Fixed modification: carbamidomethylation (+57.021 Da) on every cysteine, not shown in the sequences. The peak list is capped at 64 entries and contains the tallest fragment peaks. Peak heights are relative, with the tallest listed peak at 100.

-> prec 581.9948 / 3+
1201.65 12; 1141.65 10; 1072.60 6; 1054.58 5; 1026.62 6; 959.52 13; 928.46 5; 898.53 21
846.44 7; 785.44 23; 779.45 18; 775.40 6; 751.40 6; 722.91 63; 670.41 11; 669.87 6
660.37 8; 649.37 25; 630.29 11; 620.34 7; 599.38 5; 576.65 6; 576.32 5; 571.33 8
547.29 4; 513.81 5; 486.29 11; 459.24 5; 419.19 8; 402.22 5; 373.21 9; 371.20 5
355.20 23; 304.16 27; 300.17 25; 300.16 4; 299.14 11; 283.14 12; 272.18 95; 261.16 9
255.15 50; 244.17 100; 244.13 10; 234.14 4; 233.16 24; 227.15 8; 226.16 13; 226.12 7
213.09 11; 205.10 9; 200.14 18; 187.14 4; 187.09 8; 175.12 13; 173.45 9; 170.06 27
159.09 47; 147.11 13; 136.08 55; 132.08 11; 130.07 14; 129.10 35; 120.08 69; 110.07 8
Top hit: WLFGVDKLDAIIEPK (99%)
Mods: none; Theoretical neutral mass: 1742.9607 Da; Mass error: +1.1 ppm; Bond coverage: 13 of 14; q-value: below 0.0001; Source protein: 1-deoxy-D-xylulose 5-phosphate reductoisomerase (dxr, A0AA86ARH6); Residues: 205-219; Order not fixed by the main ion series: G4-V5
Peak assignments:
147.11: y1
244.17: y2
373.21: y3
486.29: y4
599.38: y5
670.41: y6
785.44: y7
898.53: y8
1026.62: y9
513.81: y9(2+)
1141.65: y10
571.33: y10(2+)
649.37: y12(2+)
722.91: y13(2+)
779.45: y14(2+)
300.17: b2
129.10: y1-H2O
226.16: y2-H2O
355.20: y3-H2O
272.18: a2
576.32: precursor-NH3(3+)
205.10: int. FG
233.16: int. LF-CO
244.13: int. DK
261.16: int. LF
300.16: int. LDA
419.19: int. FGVD
120.08: imm(F)
159.09: imm(W)
576.65: precursor-NH3(3+) iso1

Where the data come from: The study covers Sulfurospirillum multivorans and Sulfurospirillum cavolei NBRC 109482. Proteins were digested with trypsin. The measurements used Orbitrap Fusion as the mass spectrometer and HCD for fragmentation.